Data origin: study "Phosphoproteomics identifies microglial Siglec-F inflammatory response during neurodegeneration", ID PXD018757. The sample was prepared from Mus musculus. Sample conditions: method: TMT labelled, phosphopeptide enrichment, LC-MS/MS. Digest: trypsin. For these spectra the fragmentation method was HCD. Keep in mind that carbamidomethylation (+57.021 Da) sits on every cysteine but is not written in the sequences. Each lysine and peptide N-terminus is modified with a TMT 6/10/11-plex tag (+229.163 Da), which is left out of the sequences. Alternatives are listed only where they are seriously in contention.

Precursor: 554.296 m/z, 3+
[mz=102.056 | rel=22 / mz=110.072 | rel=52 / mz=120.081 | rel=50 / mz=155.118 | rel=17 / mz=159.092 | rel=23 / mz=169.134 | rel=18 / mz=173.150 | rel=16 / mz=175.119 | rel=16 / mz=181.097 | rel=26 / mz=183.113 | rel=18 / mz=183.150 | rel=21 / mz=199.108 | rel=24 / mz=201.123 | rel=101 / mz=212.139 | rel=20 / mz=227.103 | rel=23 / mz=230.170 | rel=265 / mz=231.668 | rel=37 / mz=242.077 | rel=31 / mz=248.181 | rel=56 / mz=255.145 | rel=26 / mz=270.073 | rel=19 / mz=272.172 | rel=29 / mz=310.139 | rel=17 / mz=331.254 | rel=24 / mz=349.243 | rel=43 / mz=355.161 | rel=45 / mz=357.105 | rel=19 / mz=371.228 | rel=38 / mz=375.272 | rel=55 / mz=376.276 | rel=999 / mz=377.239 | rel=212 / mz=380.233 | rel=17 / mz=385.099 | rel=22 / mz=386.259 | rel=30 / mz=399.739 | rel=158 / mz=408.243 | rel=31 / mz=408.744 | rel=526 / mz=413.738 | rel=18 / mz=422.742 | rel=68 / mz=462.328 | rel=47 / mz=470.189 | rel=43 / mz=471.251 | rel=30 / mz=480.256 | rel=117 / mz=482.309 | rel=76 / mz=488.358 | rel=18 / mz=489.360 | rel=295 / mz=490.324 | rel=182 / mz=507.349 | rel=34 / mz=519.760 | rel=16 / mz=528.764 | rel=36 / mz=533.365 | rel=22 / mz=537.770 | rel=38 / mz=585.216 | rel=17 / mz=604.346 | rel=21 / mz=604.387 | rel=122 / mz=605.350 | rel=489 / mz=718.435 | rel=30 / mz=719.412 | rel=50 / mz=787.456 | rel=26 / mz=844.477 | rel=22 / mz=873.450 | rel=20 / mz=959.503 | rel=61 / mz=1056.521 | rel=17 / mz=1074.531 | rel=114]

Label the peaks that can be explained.
376.276 y(1) | 605.350 b(3) | 489.360 y(2) | 230.170 tag ion | 377.239 b(1) | 490.324 b(2) | 604.387 y(3) | 1074.531 b(8)-H3PO4 | 959.503 b(7)-H3PO4 | 719.412 y(4) | 120.081 Imm-F | 462.328 a(2) | 349.243 a(1) | 528.764 y(7)++ | 718.435 b(4) | 787.456 b(5)-H3PO4 | 844.477 b(6)-H3PO4 | 1056.521 y(7) | 519.760 y(7)-H2O++

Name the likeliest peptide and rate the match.
1. FIDLS(+79.97)GDDIK - 0.99

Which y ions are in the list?
y1, y2, y3, y4 and y7.